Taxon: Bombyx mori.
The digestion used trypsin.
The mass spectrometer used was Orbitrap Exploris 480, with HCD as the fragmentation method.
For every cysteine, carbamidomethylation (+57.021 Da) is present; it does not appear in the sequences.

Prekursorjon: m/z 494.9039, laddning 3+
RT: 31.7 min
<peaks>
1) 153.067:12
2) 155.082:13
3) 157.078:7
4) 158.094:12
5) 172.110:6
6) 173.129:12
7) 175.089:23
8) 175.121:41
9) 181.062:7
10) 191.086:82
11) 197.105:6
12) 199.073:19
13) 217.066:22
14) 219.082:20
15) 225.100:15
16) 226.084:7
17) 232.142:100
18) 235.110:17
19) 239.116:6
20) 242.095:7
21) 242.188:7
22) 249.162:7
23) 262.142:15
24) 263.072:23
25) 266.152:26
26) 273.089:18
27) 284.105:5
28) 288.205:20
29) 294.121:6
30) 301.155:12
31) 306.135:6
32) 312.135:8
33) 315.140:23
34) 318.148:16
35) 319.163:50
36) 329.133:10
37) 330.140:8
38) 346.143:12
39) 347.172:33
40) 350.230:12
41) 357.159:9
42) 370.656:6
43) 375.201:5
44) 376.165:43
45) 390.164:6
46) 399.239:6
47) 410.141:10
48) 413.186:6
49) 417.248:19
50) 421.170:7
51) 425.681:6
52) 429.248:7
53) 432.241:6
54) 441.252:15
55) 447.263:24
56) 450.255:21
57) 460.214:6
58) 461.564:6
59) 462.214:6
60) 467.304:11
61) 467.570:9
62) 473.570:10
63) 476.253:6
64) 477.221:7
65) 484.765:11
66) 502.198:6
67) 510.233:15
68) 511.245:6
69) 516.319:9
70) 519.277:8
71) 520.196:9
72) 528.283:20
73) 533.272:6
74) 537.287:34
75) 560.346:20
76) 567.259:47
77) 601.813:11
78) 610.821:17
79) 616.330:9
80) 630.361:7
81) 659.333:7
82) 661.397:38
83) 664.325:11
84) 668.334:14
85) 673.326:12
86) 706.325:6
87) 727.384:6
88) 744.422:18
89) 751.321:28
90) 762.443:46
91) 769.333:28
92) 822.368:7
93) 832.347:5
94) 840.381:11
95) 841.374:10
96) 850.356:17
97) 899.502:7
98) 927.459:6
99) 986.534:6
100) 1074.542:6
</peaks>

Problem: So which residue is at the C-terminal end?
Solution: Residue: lysine (K).

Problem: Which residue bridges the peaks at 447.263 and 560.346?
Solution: Delta = 113.083; match: leucine or isoleucine (L/I) (residue mass 113.084).

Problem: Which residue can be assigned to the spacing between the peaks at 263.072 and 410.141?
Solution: The gap comes to 147.069. The residue that fits is phenylalanine (F), residue mass 147.068.

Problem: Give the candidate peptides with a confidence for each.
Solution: {"M[Oxidation]DFSSHTTLKGDK": "99%"}

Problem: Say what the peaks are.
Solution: y2+ +DK (262.142), y3+ +G (319.163), y4+ +K (447.263), y5+ +L (560.346), y6+ +T (661.397), y7+ +T (762.443), y8+ +H (899.502), y8++ (450.255), y9+ +S (986.534), y10++ +S (537.287), y11++ +F (610.821), y12++ +D (668.334), b2+ +M[Oxidation]D (263.072), b3+ +F (410.141), y3-H2O+ (301.155), y4-H2O+ (429.248), y8-H2O++ (441.252), y9-H2O++ (484.765), y10-H2O++ (528.283), y11-H2O++ (601.813), y12-H2O++ (659.333), b2-CH4SO+ (199.073), b3-CH4SO+ (346.143), prec-CH4SO+++ (473.570), int SSH-H2O (294.121), int SSH (312.135)

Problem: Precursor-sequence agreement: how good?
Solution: The error is +5.3 ppm relative to the theoretical m/z of 494.9013.

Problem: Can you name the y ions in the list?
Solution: y2, y3, y4, y5, y6, y7, y8, y9, y10, y11 and y12.

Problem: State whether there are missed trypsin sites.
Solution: The enzyme failed to cut after K10, giving a count of 1.